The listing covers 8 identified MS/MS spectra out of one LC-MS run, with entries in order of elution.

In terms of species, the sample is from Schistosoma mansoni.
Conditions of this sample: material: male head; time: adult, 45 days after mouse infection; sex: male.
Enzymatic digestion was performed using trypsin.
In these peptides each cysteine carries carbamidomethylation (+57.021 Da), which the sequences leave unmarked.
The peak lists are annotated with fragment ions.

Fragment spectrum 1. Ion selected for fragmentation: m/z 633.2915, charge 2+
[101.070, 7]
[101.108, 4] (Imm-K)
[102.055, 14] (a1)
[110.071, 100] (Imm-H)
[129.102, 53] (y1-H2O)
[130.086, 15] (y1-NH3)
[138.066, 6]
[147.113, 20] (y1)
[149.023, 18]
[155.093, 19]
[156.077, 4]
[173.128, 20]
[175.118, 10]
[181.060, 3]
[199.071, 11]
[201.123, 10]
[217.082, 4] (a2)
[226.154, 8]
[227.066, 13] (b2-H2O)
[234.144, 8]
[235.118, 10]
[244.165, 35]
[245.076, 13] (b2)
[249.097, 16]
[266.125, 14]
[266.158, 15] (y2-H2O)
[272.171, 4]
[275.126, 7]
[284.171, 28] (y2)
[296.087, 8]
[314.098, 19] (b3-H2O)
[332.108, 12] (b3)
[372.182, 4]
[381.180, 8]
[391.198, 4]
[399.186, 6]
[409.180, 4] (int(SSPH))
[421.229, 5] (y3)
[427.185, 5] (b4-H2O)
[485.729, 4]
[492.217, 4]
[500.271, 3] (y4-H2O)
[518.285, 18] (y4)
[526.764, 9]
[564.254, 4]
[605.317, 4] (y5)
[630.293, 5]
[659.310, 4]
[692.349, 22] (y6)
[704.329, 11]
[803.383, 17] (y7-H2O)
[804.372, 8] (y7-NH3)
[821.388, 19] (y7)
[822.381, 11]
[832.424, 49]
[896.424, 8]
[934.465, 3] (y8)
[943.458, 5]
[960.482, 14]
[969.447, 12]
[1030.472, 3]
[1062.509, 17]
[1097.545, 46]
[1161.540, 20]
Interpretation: EDSLESSPHHK
Probability correct: 0.99
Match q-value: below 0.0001

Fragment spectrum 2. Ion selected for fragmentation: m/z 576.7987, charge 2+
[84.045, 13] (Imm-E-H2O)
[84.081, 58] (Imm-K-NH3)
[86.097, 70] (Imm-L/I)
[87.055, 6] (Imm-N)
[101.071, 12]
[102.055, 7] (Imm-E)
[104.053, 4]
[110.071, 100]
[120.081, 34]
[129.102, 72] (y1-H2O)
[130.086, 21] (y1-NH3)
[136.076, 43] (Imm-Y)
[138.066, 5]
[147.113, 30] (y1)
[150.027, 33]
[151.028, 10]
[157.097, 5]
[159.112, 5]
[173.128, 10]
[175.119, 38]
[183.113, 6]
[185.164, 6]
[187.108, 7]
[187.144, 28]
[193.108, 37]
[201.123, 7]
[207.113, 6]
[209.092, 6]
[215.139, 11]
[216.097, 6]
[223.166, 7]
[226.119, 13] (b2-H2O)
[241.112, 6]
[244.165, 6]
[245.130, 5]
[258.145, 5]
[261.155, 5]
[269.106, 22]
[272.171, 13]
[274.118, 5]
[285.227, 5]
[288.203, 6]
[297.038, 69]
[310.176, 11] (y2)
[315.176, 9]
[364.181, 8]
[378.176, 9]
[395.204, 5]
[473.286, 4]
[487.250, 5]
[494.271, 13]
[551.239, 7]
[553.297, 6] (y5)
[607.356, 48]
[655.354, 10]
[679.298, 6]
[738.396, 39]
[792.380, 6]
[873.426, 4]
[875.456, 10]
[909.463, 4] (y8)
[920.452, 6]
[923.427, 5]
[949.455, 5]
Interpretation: DKENIGSVYK
Probability correct: 0.90
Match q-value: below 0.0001

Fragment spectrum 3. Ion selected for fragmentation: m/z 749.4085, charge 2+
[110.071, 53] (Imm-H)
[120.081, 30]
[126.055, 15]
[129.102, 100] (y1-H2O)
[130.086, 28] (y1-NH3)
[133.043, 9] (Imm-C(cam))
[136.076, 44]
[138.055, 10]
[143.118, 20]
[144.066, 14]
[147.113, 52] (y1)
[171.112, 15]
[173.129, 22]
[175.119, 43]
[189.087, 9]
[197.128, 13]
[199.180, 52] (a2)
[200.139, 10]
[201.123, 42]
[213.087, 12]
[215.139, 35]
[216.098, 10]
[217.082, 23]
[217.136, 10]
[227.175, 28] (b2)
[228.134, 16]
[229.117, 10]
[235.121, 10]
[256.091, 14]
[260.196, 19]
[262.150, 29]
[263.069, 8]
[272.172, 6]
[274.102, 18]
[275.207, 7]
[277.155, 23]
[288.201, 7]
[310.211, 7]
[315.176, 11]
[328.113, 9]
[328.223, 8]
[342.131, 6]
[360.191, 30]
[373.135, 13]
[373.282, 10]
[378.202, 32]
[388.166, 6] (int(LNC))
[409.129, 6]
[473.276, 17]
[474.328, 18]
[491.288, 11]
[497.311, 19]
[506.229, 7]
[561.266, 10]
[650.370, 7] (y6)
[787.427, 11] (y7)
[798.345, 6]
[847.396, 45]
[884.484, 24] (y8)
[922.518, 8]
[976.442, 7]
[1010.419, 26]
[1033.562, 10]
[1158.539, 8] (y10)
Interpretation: IILNCPHLTTSTK
Probability correct: 0.99
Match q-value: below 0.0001

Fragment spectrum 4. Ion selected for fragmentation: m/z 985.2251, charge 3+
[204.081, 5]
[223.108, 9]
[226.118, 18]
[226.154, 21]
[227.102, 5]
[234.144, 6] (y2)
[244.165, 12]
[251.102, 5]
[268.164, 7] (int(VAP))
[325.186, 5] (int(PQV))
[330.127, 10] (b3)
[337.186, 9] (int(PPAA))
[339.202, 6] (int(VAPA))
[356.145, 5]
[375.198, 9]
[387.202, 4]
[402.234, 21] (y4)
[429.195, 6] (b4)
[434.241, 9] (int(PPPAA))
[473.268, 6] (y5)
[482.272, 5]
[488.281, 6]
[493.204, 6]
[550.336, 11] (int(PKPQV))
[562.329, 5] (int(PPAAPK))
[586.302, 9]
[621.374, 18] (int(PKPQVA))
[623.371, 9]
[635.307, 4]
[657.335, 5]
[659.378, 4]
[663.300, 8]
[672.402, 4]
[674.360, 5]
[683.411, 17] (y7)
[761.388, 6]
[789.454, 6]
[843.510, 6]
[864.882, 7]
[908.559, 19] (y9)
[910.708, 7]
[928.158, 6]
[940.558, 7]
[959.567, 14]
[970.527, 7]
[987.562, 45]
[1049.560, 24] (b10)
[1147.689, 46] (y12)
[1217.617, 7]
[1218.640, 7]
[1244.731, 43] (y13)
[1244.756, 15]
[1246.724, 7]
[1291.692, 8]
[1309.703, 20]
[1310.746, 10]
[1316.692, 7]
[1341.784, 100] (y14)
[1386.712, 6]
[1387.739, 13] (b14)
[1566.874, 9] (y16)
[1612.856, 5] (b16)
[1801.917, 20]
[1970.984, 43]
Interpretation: AEEVPKPQVAPAVAPQPPPAAPKPIAPASK
Probability correct: 0.90
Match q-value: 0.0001

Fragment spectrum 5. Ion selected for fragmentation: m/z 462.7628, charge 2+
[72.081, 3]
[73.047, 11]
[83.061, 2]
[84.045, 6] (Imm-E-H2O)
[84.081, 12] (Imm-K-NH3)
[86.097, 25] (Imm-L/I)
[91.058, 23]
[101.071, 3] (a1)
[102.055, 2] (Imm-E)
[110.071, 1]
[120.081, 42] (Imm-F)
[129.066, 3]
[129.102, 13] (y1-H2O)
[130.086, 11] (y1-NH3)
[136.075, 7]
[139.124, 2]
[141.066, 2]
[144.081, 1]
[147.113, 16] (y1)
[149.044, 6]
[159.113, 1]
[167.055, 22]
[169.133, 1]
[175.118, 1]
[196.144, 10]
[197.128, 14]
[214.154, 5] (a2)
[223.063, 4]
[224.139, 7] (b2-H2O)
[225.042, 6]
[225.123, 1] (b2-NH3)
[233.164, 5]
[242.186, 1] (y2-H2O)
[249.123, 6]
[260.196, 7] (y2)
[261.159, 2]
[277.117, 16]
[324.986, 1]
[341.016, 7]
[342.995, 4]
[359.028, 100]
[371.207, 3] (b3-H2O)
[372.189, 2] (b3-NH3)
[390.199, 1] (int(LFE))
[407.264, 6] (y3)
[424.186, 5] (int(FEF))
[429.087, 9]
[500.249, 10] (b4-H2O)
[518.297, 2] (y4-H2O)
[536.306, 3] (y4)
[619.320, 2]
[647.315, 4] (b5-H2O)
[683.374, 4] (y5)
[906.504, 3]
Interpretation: QLFEFLK
Probability correct: 0.99
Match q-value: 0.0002

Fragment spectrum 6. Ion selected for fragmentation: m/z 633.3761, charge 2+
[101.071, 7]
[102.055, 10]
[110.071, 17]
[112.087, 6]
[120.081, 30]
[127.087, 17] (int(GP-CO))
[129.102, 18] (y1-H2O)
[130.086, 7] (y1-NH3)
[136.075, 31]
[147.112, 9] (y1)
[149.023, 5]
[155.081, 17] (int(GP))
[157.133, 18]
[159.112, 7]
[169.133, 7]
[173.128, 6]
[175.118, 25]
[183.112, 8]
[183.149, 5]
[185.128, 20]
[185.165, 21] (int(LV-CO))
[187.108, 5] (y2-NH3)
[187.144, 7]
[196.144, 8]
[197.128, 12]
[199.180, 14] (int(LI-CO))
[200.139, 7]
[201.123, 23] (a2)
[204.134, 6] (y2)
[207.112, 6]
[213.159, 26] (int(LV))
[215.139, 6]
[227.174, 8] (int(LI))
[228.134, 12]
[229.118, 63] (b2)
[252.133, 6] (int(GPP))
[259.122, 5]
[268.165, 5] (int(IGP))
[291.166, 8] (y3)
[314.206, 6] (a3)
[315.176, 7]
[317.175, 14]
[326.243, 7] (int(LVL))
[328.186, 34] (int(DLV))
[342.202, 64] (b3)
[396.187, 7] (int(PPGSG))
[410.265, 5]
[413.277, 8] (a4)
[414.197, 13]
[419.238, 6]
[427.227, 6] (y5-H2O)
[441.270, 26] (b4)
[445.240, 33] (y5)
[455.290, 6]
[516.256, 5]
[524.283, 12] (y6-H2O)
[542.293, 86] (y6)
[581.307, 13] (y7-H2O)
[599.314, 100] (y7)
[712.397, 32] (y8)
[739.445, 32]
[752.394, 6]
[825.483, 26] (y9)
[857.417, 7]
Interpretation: IDLVLIGPPGSGK
Probability correct: 0.99
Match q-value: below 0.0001

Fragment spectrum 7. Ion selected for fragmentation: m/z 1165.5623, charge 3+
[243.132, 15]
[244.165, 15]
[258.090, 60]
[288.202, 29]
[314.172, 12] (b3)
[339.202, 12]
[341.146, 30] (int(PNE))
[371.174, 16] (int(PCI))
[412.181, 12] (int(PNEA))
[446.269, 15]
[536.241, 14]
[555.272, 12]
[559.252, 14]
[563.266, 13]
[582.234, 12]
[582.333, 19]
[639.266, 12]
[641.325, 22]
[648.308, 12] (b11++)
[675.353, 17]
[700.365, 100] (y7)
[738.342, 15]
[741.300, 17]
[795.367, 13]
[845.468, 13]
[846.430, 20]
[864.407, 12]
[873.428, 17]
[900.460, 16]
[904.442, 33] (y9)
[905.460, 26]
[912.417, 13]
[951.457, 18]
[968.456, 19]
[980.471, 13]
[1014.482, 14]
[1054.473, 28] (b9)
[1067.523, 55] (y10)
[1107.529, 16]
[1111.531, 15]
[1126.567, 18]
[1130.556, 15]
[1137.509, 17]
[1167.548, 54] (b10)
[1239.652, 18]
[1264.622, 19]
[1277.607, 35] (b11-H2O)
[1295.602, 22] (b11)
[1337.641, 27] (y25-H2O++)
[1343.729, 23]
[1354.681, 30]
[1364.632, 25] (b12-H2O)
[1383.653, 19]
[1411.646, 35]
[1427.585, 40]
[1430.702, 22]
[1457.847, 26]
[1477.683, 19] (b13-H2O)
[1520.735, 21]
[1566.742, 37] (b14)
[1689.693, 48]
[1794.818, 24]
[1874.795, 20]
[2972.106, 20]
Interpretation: ALELCSEHNIQSIAFPCISTGVYGFPNEAAAK
Probability correct: 0.90
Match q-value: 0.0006

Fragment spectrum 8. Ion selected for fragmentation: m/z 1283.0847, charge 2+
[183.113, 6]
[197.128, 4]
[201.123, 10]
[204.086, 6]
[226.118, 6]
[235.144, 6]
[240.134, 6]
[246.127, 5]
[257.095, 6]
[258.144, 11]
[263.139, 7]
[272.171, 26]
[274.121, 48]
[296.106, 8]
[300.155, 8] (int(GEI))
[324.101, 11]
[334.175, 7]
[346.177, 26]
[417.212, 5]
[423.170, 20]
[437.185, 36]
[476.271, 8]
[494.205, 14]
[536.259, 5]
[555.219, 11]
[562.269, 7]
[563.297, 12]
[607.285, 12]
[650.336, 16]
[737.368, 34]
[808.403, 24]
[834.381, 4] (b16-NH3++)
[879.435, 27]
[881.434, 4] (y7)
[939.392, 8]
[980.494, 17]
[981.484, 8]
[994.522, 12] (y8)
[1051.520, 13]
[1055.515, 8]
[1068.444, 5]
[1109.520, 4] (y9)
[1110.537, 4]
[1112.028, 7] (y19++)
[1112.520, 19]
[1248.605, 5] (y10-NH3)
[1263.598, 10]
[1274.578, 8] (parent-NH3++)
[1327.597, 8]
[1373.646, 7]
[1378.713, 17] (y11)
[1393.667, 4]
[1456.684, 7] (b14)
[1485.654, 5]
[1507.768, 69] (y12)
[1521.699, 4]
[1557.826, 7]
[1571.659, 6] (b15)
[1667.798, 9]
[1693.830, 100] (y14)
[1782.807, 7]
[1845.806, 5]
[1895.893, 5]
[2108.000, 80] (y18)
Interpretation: VAGDDGEIDADELRDILNCAFTR
Probability correct: 0.90
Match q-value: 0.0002